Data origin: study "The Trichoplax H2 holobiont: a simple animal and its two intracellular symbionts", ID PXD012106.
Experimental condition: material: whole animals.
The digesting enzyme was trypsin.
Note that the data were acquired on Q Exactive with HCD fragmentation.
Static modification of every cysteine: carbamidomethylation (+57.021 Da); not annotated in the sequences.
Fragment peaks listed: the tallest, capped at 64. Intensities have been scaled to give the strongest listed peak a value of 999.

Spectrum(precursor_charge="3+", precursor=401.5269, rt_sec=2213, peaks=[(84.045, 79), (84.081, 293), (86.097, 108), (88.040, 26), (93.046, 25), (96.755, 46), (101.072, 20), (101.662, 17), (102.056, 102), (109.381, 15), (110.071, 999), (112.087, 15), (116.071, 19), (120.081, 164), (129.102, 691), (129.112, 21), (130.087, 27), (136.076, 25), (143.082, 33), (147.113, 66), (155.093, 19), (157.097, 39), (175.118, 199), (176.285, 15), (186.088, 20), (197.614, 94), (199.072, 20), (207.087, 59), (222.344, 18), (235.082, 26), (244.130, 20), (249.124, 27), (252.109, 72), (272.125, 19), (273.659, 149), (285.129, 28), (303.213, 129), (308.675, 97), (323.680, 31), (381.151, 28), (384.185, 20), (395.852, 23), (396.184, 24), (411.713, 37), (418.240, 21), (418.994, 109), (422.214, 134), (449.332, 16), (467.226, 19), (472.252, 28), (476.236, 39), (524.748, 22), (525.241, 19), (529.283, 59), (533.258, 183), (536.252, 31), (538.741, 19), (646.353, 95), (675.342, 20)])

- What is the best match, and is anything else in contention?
  HNEFESAGRR - 0.99

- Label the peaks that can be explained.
  y1 +R = 175.118, y5^2 = 273.659, y7^2 +FE = 411.713, y8^2 +E = 476.236, y9^2 +N = 533.258, b2 +HN = 252.109, b3 +E = 381.151, y5-NH3 = 529.283, y8-H2O^2 = 467.226, y9-NH3^2 = 524.748, b2-NH3 = 235.082, precursor-NH3^3 = 395.852, E-H2O immonium = 84.045, E immonium = 102.056, H immonium = 110.071, R-NH3 immonium = 112.087, F immonium = 120.081, R immonium = 129.112, precursor-NH3^3 M+1 = 396.184

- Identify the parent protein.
  Acid phosphatase (TRIADDRAFT_52339, B3RI07, Trichoplax adhaerens), residues 101 to 110.

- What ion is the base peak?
  m/z 110.071 is labelled H immonium, which refers to the immonium ion of histidine.

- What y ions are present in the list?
  y1, y5, y7, y8 and y9.